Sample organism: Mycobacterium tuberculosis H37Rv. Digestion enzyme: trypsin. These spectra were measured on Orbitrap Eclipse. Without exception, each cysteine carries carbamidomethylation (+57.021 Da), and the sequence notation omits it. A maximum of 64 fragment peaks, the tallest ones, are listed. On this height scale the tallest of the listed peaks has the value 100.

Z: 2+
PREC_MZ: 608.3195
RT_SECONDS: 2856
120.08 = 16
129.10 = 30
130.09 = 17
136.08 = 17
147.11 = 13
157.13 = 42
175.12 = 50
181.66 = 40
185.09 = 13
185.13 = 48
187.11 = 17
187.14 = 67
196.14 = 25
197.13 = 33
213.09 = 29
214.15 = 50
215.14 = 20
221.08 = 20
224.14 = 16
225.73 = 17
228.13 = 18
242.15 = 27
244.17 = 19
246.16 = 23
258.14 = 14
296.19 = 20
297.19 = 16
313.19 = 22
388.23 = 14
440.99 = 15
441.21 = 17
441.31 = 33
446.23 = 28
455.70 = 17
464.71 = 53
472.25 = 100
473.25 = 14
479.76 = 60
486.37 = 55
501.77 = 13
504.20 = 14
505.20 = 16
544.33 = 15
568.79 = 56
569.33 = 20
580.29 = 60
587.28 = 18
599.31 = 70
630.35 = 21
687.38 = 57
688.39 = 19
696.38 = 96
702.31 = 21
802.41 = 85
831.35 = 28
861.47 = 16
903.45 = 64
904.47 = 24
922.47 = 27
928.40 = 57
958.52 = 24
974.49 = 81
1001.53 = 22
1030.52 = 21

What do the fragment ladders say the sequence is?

The precursor at m/z 608.3195, charge 2+, has a neutral mass of 1214.624 Da.

y-ion ladder, read starting at the C-terminus, from H2O plus a proton (19.018):
y1 175.12: +156.10 = R
y2 246.16: +71.04 = A
y4 388.23: +142.07 = maybe A + A
y6 630.35: +242.12 = possibly E + L/I, or K + N, or N + Q (order not shown)
y7 687.38: +57.03 = G
y8 802.41: +115.03 = maybe D
y9 903.45: +101.04 = T
y10 974.49: +71.04 = A
Delta (MH+ - last y): 241.14 = possibly L/I + Q (order not shown)

Reading the b ions from the N-terminus, with a proton (1.007) as the start:
b2 242.15: +241.14 = possibly L/I + Q (order not shown)
b3 313.19: +71.04 = A

From these steps alone: (241.14 Da)AT(115.03 Da)G(242.12 Da)(142.07 Da)AR.

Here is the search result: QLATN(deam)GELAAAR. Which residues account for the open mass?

Gap 241.14 -> QL (241.143)
Gap 115.03 -> N(deam) (115.027)
Gap 242.12 -> EL (242.127)
Gap 142.07 -> AA (142.074)
Peptide mass: 1214.626 Da (calculated).

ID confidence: almost certain, 99%
Peak assignments: 175.12 -> y(1), 214.15 -> a(2), 224.14 -> b(2)-H2O, 242.15 -> b(2), 246.16 -> y(2), 313.19 -> b(3), 388.23 -> y(4), 599.31 -> prec-H2O++, 630.35 -> y(6), 687.38 -> y(7), 802.41 -> y(8), 903.45 -> y(9), 974.49 -> y(10)